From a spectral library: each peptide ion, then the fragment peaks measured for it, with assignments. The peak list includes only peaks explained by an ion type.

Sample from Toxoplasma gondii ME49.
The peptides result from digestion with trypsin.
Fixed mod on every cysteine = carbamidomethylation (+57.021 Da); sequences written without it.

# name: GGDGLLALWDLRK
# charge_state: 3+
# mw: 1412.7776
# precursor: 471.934
mz=145.061 height=0.120 ann=GD-CO internal
mz=157.133 height=0.108 ann=LA-CO internal
mz=159.092 height=0.171 ann=imm(W)
mz=171.113 height=0.123 ann=GL internal
mz=173.056 height=0.173 ann=GD internal
mz=185.129 height=0.181 ann=LA internal
mz=230.077 height=0.199 ann=b3
mz=284.197 height=0.166 ann=GLL internal
mz=286.140 height=0.389 ann=DGL internal
mz=298.212 height=0.086 ann=LLA internal
mz=359.206 height=0.149 ann=y5^2
mz=415.748 height=0.193 ann=y6^2
mz=416.298 height=0.272 ann=y3
mz=442.265 height=0.090 ann=y7-H2O^2
mz=451.266 height=0.481 ann=y7^2
mz=507.808 height=1.000 ann=y8^2
mz=531.326 height=0.439 ann=y4
mz=564.351 height=0.302 ann=y9^2
mz=566.292 height=0.164 ann=b7-H2O
mz=592.861 height=0.629 ann=y10^2
mz=650.375 height=0.617 ann=y11^2
mz=717.404 height=0.888 ann=y5
mz=830.489 height=0.673 ann=y6
mz=901.526 height=0.667 ann=y7
mz=1014.609 height=0.183 ann=y8
ID confidence: very high, 99%